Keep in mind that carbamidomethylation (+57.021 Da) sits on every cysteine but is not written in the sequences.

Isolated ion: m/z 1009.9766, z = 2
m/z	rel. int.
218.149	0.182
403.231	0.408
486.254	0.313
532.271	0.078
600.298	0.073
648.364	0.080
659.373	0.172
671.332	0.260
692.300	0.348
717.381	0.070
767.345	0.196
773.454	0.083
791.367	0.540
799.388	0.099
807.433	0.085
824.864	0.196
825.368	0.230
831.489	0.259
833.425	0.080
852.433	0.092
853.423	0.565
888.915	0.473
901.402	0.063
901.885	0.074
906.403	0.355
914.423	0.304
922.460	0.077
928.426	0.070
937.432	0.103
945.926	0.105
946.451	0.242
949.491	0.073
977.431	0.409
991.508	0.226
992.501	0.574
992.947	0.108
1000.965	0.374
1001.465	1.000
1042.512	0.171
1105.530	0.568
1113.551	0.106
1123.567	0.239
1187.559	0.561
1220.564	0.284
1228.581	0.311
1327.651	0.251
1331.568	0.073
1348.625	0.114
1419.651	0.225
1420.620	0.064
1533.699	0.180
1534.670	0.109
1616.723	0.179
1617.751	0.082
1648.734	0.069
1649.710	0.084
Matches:
1. LEKDNAQDKADVCEGQAK (99%)
Molecular formula: C81H135N25O33S
Calculated monoisotopic mass: 2017.9375 Da
Precursor error: +0.6 ppm
Explained intensity: 67%
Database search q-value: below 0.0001
Protein match: Tropomyosin-1 (100113505, A0A7M7TD49)
Location: 13-30
Fragment assignments: 218.149 y(2), 403.231 y(4), 486.254 b(4), 532.271 y(5), 600.298 b(5), 671.332 b(6), 692.300 y(6), 767.345 y(14)^2, 791.367 y(7), 799.388 b(7), 824.864 y(15)^2, 825.368 y(15)^2+i, 888.915 y(16)^2, 901.402 b(16)^2, 906.403 y(8), 914.423 b(8), 928.426 b(17)-17^2, 977.431 y(9), 1000.965 prec-18^2, 1001.465 prec-17^2, 1042.512 b(9), 1105.530 y(10), 1113.551 b(10), 1220.564 y(11), 1228.581 b(11), 1327.651 b(12), 1331.568 y(12)-17, 1348.625 y(12), 1419.651 y(13), 1533.699 y(14), 1616.723 b(14), 1648.734 y(15)

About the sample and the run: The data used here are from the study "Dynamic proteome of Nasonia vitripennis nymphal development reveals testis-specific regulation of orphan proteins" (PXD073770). Species: Nasonia vitripennis. Cleaved with trypsin. Tandem mass spectra were obtained on Q Exactive HF.